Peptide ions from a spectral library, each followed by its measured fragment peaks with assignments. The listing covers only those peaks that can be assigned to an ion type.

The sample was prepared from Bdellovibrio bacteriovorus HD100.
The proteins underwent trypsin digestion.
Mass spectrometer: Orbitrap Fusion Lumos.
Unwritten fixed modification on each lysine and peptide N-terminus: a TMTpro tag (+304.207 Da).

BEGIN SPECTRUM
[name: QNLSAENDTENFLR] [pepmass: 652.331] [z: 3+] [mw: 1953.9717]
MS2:
mass=305.213;height=554 [cleaved tag] mass=433.273;height=581 [b1]
mass=435.269;height=131 [y3] mass=547.316;height=999 [b2]
mass=549.311;height=376 [y4] mass=660.397;height=237 [b3]
mass=678.353;height=188 [y5] mass=719.433;height=138 [a4]
mass=729.416;height=226 [b4-H2O] mass=747.429;height=328 [b4]
mass=779.404;height=455 [y6] mass=818.465;height=122 [b5]
mass=894.427;height=188 [y7] mass=1008.468;height=219 [y8]
mass=1137.509;height=178 [y9] mass=1295.577;height=124 [y11]
END SPECTRUM
How sure: confident, 99%

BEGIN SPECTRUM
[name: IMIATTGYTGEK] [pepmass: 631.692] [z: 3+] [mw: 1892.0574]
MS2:
mass=305.213;height=542 [cleaved tag] mass=418.297;height=364 [b1]
mass=451.320;height=999 [y1] mass=549.337;height=517 [b2]
mass=580.363;height=193 [y2] mass=637.383;height=570 [y3]
mass=662.424;height=655 [b3] mass=733.463;height=373 [b4]
mass=738.432;height=429 [y4] mass=834.503;height=120 [b5]
mass=992.580;height=117 [b7]
END SPECTRUM
How sure: confident, 99%